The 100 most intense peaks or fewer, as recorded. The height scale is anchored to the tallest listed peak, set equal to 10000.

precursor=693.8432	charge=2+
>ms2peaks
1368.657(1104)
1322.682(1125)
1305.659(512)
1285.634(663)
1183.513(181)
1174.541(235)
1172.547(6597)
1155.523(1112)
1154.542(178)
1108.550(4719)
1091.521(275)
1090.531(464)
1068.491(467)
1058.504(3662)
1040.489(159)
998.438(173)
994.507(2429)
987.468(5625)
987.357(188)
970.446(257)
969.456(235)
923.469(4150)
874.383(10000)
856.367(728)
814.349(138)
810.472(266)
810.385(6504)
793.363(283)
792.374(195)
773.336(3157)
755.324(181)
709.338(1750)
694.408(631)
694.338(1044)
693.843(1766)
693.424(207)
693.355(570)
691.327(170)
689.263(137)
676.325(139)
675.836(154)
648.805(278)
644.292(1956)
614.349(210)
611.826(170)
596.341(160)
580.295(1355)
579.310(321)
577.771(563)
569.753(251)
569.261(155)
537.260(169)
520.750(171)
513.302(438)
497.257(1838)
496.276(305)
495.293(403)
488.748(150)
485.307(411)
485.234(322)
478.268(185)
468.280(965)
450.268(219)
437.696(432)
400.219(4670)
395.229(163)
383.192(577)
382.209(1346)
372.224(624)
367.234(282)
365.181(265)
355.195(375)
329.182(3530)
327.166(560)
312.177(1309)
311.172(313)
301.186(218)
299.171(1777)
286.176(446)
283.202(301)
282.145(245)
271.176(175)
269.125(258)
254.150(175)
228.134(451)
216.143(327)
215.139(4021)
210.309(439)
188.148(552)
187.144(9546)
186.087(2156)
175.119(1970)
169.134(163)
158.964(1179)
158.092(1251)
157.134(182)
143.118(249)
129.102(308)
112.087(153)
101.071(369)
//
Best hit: TLNALTEM(ox)GQHR [0.99]
Modifications: oxidation on M8 | Molecular formula: C56H95N19O20S | Monoisotopic mass: 1385.6721 Da | Mass error: -0.2 ppm | Share of listed intensity explained: 86% | Taxon: Candidatus Nitrosocaldus | Order taken from the database: G9-Q10
Peaks accounted for:
y(1)	175.119
y(2)	312.177
y(4)	497.257
y(5)	644.292
y(6)	773.336
y(7)	874.383
y(7) 2+	437.696
y(8)	987.468
y(9)	1058.504
y(10)	1172.547
y(11)	1285.634
b(2)	215.139
b(3)	329.182
b(4)	400.219
b(5)	513.302
b(6)	614.349
y(1)-NH3	158.092
y(5)-CH4SO	580.295
y(6)-CH4SO	709.338
y(6)-H2O	755.324
y(7)-CH4SO	810.385
y(7)-H2O	856.367
y(8)-CH4SO	923.469
y(8)-H2O	969.456
y(8)-NH3	970.446
y(8)-H2O 2+	485.234
y(9)-CH4SO	994.507
y(9)-H2O	1040.489
y(9)-H2O 2+	520.750
y(10)-CH4SO	1108.550
y(10)-H2O	1154.542
y(10)-NH3	1155.523
y(10)-H2O 2+	577.771
b(3)-H2O	311.172
b(4)-H2O	382.209
b(4)-NH3	383.192
b(5)-H2O	495.293
b(5)-NH3	496.276
b(6)-H2O	596.341
a(2)	187.144
a(3)	301.186
a(4)	372.224
a(5)	485.307
prec 2+	693.843
int(NA)	186.087
int(LN)	228.134
int(ALT)	286.176
int(LNA)	299.171
imm. Q	101.071
imm. R-NH3	112.087
a(2) iso1	188.148
b(2) iso1	216.143
prec 2+ iso1	694.338

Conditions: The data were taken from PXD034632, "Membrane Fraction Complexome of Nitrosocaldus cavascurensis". The sample material stems from Candidatus Nitrosocaldus cavascurensis. Digested with trypsin. Source instrument: Q Exactive HF. Where isotope peaks gave a fragment's charge, it was converted to its singly charged m/z.